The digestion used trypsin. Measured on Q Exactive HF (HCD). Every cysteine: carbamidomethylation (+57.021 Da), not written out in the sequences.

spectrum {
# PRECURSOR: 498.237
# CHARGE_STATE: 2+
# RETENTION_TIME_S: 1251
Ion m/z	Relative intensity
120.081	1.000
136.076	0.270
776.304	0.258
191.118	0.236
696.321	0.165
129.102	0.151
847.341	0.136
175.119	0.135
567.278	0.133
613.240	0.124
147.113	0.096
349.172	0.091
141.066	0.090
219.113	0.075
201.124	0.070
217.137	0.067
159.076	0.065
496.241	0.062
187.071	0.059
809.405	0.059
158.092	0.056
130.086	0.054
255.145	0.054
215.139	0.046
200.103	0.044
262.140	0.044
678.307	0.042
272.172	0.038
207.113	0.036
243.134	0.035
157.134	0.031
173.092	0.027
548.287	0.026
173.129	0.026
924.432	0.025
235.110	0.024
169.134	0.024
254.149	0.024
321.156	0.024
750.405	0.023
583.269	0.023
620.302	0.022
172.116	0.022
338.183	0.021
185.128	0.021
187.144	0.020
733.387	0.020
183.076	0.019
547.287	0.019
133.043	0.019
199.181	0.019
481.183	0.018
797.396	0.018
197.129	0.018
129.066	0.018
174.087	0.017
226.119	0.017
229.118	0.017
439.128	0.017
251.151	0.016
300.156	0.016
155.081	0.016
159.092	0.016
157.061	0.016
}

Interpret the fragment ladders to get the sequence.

The precursor is at m/z 498.237, its charge is 2+, and its neutral mass is 994.459 Da.

y ladder (C-terminus first), start = water + proton (19.018):
y1 147.113: +128.095 = K
y2 262.140: +115.027 = D
y3 349.172: +87.032 = S
y4 496.241: +147.069 = F
y5 567.278: +71.037 = A
y6 696.321: +129.043 = E
y7 809.405: +113.084 = L/I
y8 924.432: +115.027 = D
The whole peptide (MH+) lies 71.03 above the last y ion, matching A

b series, N-terminal end first, starting from the mass of a proton (1.007):
b? 187.071: +186.064 = tentatively W, or A + D, or E + G, order unknown
b? 300.156: +113.085 = L/I

The matching sequence is ADIEAFSDK, which has a calculated mass of 994.461 Da. Telling L from I takes more than these masses.

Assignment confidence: near certain
Peaks accounted for:
immonium F: 120.081
internal-AF-CO: 191.118
y6: 696.321
y1-H2O: 129.102
y5: 567.278
y1: 147.113
y3: 349.172
internal-AF: 219.113
internal-DI-CO: 201.124
a2: 159.076
y4: 496.241
b2: 187.071
y7: 809.405
y1-NH3: 130.086
internal-IE-CO: 215.139
y2: 262.140
y6-H2O: 678.307
internal-FS-CO: 207.113
internal-IE: 243.134
y8: 924.432
internal-FS: 235.110
internal-DI: 229.118
b3: 300.156